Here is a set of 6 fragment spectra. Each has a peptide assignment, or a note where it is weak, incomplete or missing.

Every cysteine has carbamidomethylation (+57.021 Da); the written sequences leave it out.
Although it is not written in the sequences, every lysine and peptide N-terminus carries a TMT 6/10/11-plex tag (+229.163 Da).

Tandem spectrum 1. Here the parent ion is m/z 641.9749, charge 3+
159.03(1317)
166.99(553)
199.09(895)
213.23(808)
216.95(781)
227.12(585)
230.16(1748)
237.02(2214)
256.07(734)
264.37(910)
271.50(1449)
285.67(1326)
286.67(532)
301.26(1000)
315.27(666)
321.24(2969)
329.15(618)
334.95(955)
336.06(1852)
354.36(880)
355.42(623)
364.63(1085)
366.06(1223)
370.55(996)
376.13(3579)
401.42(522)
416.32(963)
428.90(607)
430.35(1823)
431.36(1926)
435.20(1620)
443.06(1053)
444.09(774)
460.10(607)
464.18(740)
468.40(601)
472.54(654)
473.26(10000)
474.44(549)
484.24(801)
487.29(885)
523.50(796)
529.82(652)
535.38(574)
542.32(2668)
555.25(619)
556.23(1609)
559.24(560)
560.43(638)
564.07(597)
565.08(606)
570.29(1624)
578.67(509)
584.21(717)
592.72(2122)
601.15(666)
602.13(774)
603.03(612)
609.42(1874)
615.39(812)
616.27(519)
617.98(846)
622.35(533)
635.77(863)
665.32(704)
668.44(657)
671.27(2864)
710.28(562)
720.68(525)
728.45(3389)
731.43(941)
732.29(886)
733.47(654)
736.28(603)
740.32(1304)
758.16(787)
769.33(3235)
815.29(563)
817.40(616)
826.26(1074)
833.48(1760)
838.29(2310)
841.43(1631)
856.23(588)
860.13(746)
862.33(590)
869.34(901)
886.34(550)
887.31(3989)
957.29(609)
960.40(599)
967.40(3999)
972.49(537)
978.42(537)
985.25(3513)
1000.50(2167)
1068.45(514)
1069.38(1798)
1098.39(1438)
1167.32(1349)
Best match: SGS(ph)LDSELSVS(ph)PK
Confidence: 45%
Not ruled out: S(ph)GSLDSELSVS(ph)PK (confidence 45%); S(ph)GSLDSELS(ph)VSPK (confidence 5%)
Same sequence; the site is what is uncertain.
Source protein: A-kinase anchor protein 13 (AKAP13, Q12802) | Position in protein: 2718-2730
Peak identities for the leading candidate:
m/z 376.13: y1
m/z 443.06: b3-H3PO4
m/z 473.26: y2
m/z 474.44: y2 M+1
m/z 484.24: b7-H2O^2+
m/z 542.32: y3-H3PO4
m/z 556.23: b4-H3PO4
m/z 609.42: precursor-H3PO4^3+
m/z 635.77: y9^2+
m/z 671.27: b5-H3PO4
m/z 728.45: y5-H3PO4
m/z 769.33: b5
m/z 826.26: y5
m/z 838.29: b6-H2O
m/z 841.43: y6-H3PO4
m/z 856.23: b6
m/z 887.31: b7-H3PO4
m/z 967.40: b7-H2O
m/z 985.25: b7
m/z 1000.50: b8-H3PO4
m/z 1068.45: y7
m/z 1098.39: b8

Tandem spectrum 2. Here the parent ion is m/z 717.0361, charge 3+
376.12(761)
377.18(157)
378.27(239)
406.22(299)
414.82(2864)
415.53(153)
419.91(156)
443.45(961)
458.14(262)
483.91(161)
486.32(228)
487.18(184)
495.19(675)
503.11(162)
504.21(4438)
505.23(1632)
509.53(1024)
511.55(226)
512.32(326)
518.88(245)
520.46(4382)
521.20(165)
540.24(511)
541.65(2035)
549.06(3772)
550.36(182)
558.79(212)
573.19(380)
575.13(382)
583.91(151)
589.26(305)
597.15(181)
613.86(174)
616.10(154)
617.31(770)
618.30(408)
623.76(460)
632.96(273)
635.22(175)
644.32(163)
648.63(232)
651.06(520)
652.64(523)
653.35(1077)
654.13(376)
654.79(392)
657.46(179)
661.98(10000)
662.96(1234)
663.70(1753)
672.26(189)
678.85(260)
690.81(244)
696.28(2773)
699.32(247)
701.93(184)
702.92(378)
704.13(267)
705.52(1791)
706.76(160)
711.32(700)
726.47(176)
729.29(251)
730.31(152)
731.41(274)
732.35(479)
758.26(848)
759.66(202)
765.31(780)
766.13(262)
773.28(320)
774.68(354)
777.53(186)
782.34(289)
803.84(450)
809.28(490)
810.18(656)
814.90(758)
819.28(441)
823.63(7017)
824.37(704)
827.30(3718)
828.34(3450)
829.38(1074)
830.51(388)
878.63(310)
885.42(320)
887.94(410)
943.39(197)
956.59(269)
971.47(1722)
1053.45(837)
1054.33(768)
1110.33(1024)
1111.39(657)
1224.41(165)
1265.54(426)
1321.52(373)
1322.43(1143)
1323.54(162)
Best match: SS(ph)ITEPEGPGGPNIQK
Confidence: 80%
Not ruled out: S(ph)SITEPEGPGGPNIQK (confidence 10%); SSIT(ph)EPEGPGGPNIQK (confidence 5%)
Same sequence; the site is what is uncertain.
Source protein: Apoptosis-stimulating of p53 protein 1 (PPP1R13B, Q96KQ4) | Position in protein: 709-724
Peak identities for the leading candidate:
m/z 376.12: y1
m/z 377.18: y1 M+1
m/z 414.82: y5^2+
m/z 443.45: y6^2+
m/z 504.21: y2
m/z 505.23: y2 M+1
m/z 520.46: y8^2+
m/z 549.06: y9^2+
m/z 617.31: y3
m/z 618.30: y3 M+1
m/z 661.98: y11^2+
m/z 729.29: b5-H3PO4
m/z 730.31: b5-H3PO4 M+1
m/z 731.41: y4
m/z 758.26: b13-H2O^2+ or b13-NH3^2+
m/z 809.28: b5-H2O
m/z 823.63: b14^2+
m/z 827.30: b5
m/z 885.42: y6
m/z 1053.45: b7
m/z 1110.33: b8
m/z 1111.39: b8 M+1
m/z 1321.52: b11
m/z 1322.43: y11
m/z 1323.54: y11 M+1

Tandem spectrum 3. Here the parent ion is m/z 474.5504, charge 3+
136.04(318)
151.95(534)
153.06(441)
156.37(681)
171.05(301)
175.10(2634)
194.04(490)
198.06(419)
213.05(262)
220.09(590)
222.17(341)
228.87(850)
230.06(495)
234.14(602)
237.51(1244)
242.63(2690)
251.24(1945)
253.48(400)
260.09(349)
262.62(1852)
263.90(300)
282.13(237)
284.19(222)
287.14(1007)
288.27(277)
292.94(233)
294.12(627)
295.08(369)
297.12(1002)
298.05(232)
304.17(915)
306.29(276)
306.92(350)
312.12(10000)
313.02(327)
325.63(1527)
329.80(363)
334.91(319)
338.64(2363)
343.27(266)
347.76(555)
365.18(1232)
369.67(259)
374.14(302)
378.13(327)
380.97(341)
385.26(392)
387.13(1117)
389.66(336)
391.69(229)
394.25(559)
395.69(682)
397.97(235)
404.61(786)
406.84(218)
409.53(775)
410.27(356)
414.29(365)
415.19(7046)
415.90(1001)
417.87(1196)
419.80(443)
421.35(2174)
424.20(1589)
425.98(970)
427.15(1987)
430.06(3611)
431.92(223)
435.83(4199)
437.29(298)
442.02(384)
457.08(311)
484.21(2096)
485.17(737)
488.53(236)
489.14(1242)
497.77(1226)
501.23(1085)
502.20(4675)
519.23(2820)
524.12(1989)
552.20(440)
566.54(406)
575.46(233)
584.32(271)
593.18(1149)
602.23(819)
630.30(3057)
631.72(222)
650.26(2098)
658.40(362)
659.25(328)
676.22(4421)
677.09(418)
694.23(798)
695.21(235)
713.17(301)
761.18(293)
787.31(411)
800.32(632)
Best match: GQSQTS(ph)PDHR
Confidence: 90%
Not ruled out: GQSQT(ph)SPDHR (confidence 10%)
Same sequence; the site is what is uncertain.
Cleavages seen: 8 of 9 | Source protein: Serine/arginine repetitive matrix protein 2 (SRRM2, Q9UQ35) | Position in protein: 1059-1068
Peak identities for the leading candidate:
m/z 175.10: y1
m/z 262.62: y4^2+
m/z 287.14: b1
m/z 297.12: y5-H3PO4^2+
m/z 312.12: y2
m/z 387.13: a2
m/z 415.19: b2
m/z 427.15: y3
m/z 484.21: b3-H2O
m/z 489.14: b7-H2O^2+
m/z 502.20: b3
m/z 519.23: y9-H3PO4^2+
m/z 524.12: y4
m/z 593.18: y5-H3PO4
m/z 630.30: b4
m/z 694.23: y6-H3PO4
m/z 695.21: y6-H3PO4 M+1
m/z 800.32: b6-H3PO4

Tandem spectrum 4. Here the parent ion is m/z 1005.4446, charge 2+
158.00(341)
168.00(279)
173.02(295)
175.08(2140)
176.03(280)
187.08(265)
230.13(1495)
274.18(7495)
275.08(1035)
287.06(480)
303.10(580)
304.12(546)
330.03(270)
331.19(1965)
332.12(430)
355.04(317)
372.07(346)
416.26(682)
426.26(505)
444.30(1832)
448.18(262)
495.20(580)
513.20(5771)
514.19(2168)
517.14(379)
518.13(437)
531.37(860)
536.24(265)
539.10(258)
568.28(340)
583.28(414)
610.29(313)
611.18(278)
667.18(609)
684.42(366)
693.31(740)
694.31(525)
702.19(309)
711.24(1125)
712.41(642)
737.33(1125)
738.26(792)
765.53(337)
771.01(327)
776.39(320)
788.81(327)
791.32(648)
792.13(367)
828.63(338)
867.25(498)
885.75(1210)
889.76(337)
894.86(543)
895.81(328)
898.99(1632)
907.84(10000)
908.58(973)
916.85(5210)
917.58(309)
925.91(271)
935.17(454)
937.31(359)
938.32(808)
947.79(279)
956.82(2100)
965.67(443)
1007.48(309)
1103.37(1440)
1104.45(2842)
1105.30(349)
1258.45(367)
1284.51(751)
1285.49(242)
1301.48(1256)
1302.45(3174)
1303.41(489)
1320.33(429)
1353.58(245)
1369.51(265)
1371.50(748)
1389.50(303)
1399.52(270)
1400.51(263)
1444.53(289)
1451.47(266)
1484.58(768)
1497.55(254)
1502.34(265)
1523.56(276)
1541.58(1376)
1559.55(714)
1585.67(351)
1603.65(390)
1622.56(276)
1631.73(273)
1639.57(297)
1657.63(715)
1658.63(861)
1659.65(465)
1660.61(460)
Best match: TLS(ph)PTPS(ph)AEGYQDVR
Confidence: 85%
Not ruled out: TLS(ph)PT(ph)PSAEGYQDVR (confidence 10%)
Same sequence; the site is what is uncertain.
Cleavages seen: 9 of 14 | Source protein: Actin-binding LIM protein 1 (ABLIM1, O14639) | Position in protein: 429-443
Peak identities for the leading candidate:
m/z 158.00: y1-NH3
m/z 175.08: y1
m/z 274.18: y2
m/z 303.10: a1
m/z 331.19: b1
m/z 372.07: y3-NH3
m/z 416.26: a2
m/z 426.26: b2-H2O
m/z 444.30: b2
m/z 513.20: b3-H3PO4
m/z 514.19: b3-H3PO4 M+1
m/z 517.14: y4
m/z 583.28: a3
m/z 610.29: b4-H3PO4
m/z 737.33: y6
m/z 956.82: precursor-H3PO4^2+
m/z 1103.37: y10-H3PO4
m/z 1104.45: y9
m/z 1105.30: y9 M+1
m/z 1284.51: y11-H2O
m/z 1301.48: y12-H3PO4
m/z 1302.45: y11
m/z 1303.41: y11 M+1
m/z 1399.52: y12
m/z 1400.51: y12 M+1
m/z 1523.56: b12-H3PO4
m/z 1603.65: b12-H2O

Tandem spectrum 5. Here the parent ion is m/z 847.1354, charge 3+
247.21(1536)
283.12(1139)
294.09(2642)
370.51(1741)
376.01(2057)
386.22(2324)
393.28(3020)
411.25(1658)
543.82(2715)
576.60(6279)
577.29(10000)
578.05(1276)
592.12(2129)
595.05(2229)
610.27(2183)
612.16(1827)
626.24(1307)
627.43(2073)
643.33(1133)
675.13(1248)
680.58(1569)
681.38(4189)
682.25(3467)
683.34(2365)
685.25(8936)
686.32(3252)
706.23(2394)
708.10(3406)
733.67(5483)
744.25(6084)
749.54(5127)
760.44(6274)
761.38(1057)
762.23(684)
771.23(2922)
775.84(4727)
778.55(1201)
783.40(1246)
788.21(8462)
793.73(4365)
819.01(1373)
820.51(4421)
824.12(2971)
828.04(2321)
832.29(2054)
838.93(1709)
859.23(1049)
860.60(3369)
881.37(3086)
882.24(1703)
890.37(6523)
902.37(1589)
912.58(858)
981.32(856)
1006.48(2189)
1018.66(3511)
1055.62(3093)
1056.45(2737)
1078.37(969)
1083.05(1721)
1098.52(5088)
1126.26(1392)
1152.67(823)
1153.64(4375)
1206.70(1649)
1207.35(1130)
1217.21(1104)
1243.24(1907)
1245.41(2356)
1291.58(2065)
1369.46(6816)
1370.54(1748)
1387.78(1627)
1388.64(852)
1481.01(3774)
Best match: RPES(ph)PPSILTPPVVPTADK
Confidence: 40%
Not ruled out: RPESPPSILT(ph)PPVVPTADK (confidence 35%); RPESPPS(ph)ILTPPVVPTADK (confidence 20%)
Same sequence; the site is what is uncertain.
Source protein: Protein AF-17 (MLLT6, P55198) | Position in protein: 255-273
Peak identities for the leading candidate:
m/z 386.22: b1
m/z 577.29: y9^2+
m/z 595.05: b9-H3PO4^2+
m/z 627.43: y10^2+
m/z 675.13: y11-H2O^2+
m/z 681.38: b4-H3PO4
m/z 760.44: y5
m/z 778.55: b5-H3PO4
m/z 881.37: y15^2+
m/z 890.37: b14^2+ or b15-H3PO4^2+
m/z 1055.62: y8
m/z 1083.05: b18^2+
m/z 1152.67: y9
m/z 1387.78: b10
m/z 1388.64: b10 M+1

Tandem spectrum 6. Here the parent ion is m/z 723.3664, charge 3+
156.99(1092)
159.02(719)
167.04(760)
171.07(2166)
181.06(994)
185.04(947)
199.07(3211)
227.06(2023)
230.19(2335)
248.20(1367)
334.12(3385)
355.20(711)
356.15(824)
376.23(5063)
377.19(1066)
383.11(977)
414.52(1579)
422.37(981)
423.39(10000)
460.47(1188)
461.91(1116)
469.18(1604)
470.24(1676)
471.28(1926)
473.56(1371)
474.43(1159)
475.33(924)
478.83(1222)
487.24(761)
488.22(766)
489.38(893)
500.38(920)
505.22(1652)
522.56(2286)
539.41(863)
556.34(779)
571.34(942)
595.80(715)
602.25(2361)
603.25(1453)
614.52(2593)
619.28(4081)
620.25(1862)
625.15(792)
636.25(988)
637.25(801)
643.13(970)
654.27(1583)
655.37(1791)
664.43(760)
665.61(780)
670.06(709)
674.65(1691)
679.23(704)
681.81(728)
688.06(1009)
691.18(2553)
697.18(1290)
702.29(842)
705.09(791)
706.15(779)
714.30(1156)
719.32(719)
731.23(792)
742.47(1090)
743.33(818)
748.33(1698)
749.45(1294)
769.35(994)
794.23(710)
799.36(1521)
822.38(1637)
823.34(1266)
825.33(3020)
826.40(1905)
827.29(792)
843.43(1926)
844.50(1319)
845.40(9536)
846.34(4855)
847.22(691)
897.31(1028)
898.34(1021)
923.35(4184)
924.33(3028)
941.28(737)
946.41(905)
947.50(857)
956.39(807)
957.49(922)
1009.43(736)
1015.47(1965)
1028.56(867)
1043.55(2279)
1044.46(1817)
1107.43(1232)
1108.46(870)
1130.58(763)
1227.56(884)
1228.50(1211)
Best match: GS(ph)LSSVTPSPTPENEK
Confidence: 85%
Not ruled out: GSLS(ph)SVTPSPTPENEK (confidence 10%)
Same sequence; the site is what is uncertain.
Cleavages seen: 11 of 15 | Source protein: Amyloid beta precursor protein binding family B member 2 (APBB2, Q92870) | Position in protein: 333-348
Peak identities for the leading candidate:
m/z 356.15: b2-H3PO4
m/z 376.23: y1
m/z 377.19: y1 M+1
m/z 423.39: y5^2+
m/z 469.18: b3-H3PO4
m/z 487.24: y2-H2O
m/z 488.22: y2-NH3
m/z 505.22: y2
m/z 556.34: b4-H3PO4
m/z 602.25: y3-NH3
m/z 614.52: y9^2+
m/z 619.28: y3
m/z 620.25: y3 M+1
m/z 636.25: b4-H2O
m/z 654.27: b4
m/z 714.30: y11^2+
m/z 742.47: b6-H3PO4
m/z 748.33: y4
m/z 822.38: b6-H2O
m/z 843.43: b7-H3PO4
m/z 844.50: b7-H3PO4 M+1
m/z 845.40: y5
m/z 846.34: y5 M+1
m/z 923.35: b7-H2O
m/z 924.33: b7-H2O M+1
m/z 946.41: y6
m/z 1043.55: y7
m/z 1044.46: y7 M+1
m/z 1130.58: y8
m/z 1227.56: y9

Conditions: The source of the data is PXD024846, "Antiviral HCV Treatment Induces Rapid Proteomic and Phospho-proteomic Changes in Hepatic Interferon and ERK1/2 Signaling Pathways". Source species: Homo sapiens. For these measurements the instrument was Orbitrap Fusion. The fragment scans are low resolution (about ±0.5 m/z).